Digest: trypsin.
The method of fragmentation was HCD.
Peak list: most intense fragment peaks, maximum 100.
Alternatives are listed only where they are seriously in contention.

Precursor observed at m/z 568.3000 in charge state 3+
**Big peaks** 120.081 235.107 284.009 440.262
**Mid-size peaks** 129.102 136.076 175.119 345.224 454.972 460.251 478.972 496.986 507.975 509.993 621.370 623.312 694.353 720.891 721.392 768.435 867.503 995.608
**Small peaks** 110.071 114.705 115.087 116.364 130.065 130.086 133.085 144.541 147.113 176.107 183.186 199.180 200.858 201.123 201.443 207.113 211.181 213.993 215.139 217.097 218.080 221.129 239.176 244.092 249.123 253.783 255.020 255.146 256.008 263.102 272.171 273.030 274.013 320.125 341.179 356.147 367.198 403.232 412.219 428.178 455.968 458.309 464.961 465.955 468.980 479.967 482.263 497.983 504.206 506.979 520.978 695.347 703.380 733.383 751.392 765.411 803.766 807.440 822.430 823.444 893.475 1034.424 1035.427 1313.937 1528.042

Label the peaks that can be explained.
235.107 -> a2, 120.081 -> imm(F), 721.392 -> y13^2 13C, 720.891 -> y13^2, 768.435 -> y6, 175.119 -> y1, 867.503 -> y7, 136.076 -> imm(Y), 621.370 -> y5, 995.608 -> y8, 345.224 -> y3, 458.309 -> y4, 320.125 -> b3, 263.102 -> b2, 244.092 -> int GAD

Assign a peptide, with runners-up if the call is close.
1. N(deam)FGADTTKVFYIGLR (99%)

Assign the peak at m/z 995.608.
That's y8 at m/z 995.608, in other words the last 8 residues (KVFYIGLR), charge 1+.